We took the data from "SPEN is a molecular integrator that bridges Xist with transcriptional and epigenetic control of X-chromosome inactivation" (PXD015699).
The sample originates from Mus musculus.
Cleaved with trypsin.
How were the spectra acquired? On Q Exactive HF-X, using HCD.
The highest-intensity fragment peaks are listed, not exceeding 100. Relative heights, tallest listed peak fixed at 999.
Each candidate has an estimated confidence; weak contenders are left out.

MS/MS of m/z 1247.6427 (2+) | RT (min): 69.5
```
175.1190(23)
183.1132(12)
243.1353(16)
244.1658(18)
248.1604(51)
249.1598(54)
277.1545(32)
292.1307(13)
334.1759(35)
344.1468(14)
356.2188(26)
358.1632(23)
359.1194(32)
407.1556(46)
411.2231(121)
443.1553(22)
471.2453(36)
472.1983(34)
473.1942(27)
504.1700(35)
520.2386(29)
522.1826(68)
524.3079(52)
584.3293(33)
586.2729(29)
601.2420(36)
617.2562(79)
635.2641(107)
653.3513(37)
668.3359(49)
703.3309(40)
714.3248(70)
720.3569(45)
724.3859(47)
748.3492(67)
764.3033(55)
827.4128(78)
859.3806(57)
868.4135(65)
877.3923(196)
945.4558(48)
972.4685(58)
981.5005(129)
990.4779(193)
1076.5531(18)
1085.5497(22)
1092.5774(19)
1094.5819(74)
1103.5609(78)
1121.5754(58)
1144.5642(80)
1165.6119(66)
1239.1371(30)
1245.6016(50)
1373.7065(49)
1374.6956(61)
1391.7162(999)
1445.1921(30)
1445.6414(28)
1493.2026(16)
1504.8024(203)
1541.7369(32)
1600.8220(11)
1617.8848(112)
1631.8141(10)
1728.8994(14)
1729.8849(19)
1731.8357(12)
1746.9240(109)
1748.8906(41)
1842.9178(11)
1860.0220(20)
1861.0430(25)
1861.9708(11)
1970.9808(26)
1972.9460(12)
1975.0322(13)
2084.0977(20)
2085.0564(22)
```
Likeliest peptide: IYGADDIELLPEAQNKAEIYTK - very high
Modified residues: none
Molecular formula: C112H176N26O38
Calculated monoisotopic mass: 2493.2639 Da
Mass error: +2.8 ppm
Cleavages seen: 15 of 21
Observed mass: 2493.271 Da
Stretches of unproven order: I1-Y2, A4-D5, P11-E12, Q14-K16, T21-K22
Identified fragments: 243.1353 (internal-IE); 248.1604 (y2); 249.1598 (a2); 277.1545 (b2); 292.1307 (internal-YGA); 334.1759 (b3); 344.1468 (internal-DDI); 356.2188 (internal-IEL); 358.1632 (internal-DIE); 359.1194 (internal-GADD); 407.1556 (internal-YGAD); 411.2231 (y3); 471.2453 (internal-DIEL); 520.2386 (b5); 524.3079 (y4); 617.2562 (b6-H2O); 635.2641 (b6); 653.3513 (y5); 668.3359 (internal-PEAQNK); 720.3569 (a7); 724.3859 (y6); 748.3492 (b7); 859.3806 (b8-H2O); 877.3923 (b8); 972.4685 (b9-H2O); 990.4779 (b9); 1085.5497 (b10-H2O); 1094.5819 (y9); 1103.5609 (b10); 1165.6119 (y10); 1373.7065 (y12-H2O); 1374.6956 (y12-NH3); 1391.7162 (y12); 1504.8024 (y13); 1617.8848 (y14); 1729.8849 (y15-NH3); 1746.9240 (y15); 1860.0220 (y16); 1970.9808 (b18); 1975.0322 (y17)